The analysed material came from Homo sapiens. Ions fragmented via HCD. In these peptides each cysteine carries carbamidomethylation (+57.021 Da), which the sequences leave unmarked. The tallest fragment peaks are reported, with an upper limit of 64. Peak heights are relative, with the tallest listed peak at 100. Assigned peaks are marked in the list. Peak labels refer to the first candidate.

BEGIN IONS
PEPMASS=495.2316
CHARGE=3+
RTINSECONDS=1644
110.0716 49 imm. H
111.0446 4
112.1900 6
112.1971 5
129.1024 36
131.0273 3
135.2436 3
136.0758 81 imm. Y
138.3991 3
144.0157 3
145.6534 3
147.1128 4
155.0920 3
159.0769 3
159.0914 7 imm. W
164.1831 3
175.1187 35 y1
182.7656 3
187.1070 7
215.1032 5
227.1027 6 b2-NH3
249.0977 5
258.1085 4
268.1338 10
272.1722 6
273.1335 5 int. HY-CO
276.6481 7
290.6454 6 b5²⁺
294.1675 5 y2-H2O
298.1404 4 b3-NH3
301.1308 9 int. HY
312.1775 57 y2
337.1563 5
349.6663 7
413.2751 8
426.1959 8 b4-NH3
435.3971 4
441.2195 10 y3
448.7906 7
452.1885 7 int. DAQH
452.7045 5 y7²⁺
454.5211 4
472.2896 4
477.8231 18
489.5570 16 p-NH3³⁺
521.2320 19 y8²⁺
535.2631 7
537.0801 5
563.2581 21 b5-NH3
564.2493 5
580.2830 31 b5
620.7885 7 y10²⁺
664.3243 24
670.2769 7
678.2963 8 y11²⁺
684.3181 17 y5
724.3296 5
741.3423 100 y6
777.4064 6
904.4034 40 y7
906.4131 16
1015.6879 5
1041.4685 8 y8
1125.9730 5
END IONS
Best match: KDAQHYGGWEHR (99%)
Molecular formula: C65H90N22O19 | Theoretical neutral mass: 1482.6753 Da | Precursor mass error: -1.5 ppm | From protein: Neutral alpha-glucosidase AB (GANAB, Q14697) | Observed mass: 1482.673 Da | Residues whose order the peaks leave open: A3-Q4, G8-W9